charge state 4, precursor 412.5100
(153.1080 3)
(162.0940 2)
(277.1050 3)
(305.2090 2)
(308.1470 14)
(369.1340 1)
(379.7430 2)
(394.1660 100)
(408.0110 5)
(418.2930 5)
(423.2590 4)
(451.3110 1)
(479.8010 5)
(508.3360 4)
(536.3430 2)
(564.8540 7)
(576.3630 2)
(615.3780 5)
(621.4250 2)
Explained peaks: 451.3110 is y1+ +K(+304.21), 508.3360 is y2+ +G, 621.4250 is y3+ +I, 379.7430 is y4++ +H, 423.2590 is y5++ +S, 479.8010 is y6++ +I, 536.3430 is y7++ +L, 564.8540 is y8++ +G, 615.3780 is y9++ +T, 418.2930 is b1+ +(+304.21)-L, 576.3630 is b3+ +TG, 408.0110 is p-H2O++++, 305.2090 is intact tag
Best match: (+304.21)-LTGLISHIGK(+304.21) (fairly confident, 90%)
Modified residues: an iTRAQ 8-plex tag on the N-terminus and an iTRAQ 8-plex tag on K10; Mass error: -14.0 ppm; Bond coverage: 9 of 9; Residues the ladder does not order: none

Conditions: Source organism: Phaeodactylum tricornutum. Sample details: material: cells. Protein cleavage by trypsin. Instrument used: LTQ Orbitrap Velos.